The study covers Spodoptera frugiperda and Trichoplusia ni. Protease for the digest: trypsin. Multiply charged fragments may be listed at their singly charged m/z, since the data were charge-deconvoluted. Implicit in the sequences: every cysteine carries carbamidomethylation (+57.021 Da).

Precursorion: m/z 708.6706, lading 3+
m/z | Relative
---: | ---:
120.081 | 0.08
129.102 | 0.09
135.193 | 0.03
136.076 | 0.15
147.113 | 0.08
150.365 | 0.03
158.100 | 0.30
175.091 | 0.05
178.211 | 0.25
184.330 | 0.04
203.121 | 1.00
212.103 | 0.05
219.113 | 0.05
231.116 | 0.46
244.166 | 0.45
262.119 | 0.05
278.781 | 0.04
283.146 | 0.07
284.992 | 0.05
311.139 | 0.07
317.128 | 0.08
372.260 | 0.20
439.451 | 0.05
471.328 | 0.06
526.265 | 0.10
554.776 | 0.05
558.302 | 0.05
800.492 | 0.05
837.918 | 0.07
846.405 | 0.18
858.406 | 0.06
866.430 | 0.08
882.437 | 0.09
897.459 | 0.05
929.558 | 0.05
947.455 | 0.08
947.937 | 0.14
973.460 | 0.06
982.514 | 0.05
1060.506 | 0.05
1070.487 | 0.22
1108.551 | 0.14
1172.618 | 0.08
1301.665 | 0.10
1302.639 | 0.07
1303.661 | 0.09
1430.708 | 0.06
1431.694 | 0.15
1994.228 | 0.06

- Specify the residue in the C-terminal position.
  Lysine, K.

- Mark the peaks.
  * 120.081 = Imm-F
* 129.102 = y1-H2O
* 147.113 = y1
* 203.121 = a2
* 231.116 = b2
* 244.166 = y2
* 262.119 = int(NF)
* 317.128 = int(MAN)
* 372.260 = y3
* 471.328 = y4
* 800.492 = y7
* 846.405 = y14++
* 947.455 = y16++
* 1172.618 = y10
* 1301.665 = y11
* 1430.708 = y12

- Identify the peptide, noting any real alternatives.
  MVMANFEEDEQDTIVKPK, almost certain, 99%